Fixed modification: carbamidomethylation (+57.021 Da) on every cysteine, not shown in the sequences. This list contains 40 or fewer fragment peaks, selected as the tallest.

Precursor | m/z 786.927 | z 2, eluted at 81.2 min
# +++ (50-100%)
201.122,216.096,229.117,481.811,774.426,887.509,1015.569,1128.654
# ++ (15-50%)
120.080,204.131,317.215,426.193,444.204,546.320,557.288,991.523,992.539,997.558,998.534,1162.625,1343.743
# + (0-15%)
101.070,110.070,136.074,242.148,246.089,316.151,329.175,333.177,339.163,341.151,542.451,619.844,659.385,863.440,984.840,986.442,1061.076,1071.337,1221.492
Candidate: DISQLQIDLTGALGK at M+1 (strong, 90%)
Modified residues: none
Elemental formula: C68H118N18O24
Calculated monoisotopic mass: 1570.8566 Da
Explained intensity: 74%
Protein: Tetratricopeptide repeat protein 27 (TTC27, Q6P3X3)
Location: 259-273
Organism: Homo sapiens
Assigned peaks: {"a2": 201.122, "y10": 1015.569, "y9": 887.509, "y11": 1128.654, "y8": 774.426, "int. SQ": 216.096, "b2": 229.117, "b4": 444.204, "b4-H2O": 426.193, "y6": 546.320, "b5": 557.288, "y2": 204.131, "y10-NH3": 998.534, "y13": 1343.743, "y3": 317.215, "y10-H2O": 997.558, "immonium Q": 101.070, "int. QL": 242.148, "b3": 316.151}

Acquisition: Sample species: Homo sapiens. Proteolysis was carried out with trypsin. Method used for fragmentation: HCD.